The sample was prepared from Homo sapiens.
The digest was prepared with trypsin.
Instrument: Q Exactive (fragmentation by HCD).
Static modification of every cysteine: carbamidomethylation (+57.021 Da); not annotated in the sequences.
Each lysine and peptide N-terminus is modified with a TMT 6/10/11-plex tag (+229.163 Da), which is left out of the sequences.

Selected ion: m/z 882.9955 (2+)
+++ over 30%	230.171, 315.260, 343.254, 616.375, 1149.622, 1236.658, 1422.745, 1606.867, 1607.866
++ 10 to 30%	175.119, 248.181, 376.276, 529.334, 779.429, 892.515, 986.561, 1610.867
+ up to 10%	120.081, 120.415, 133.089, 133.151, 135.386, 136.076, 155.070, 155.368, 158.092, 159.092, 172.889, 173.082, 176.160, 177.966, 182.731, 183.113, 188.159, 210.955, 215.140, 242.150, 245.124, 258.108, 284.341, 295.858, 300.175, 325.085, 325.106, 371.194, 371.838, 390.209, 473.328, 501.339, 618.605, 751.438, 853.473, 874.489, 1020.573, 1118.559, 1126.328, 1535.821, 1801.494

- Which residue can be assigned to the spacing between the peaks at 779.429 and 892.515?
  Here the gap is 113.086, a match for leucine or isoleucine (L/I) with its residue mass of 113.084.

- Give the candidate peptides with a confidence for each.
  LWSYLQELLQSR
Confidence: confident
Other possibilities: none in contention

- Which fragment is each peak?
  136.08	immonium Y
158.09	y1-NH3
159.09	immonium W
175.12	y1
230.17	whole tag
242.15	LQ internal
245.12	y2-NH3
258.11	QE internal
315.26	a1
343.25	b1
371.19	LQE internal
390.21	y3
501.34	a2
529.33	b2
751.44	a4
779.43	b4
874.49	parent-NH3^2
892.52	b5
986.56	y8
1020.57	b6
1149.62	b7
1236.66	y10
1422.75	y11

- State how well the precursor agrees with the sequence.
  The computed m/z is 882.9959; the error is therefore -0.5 ppm.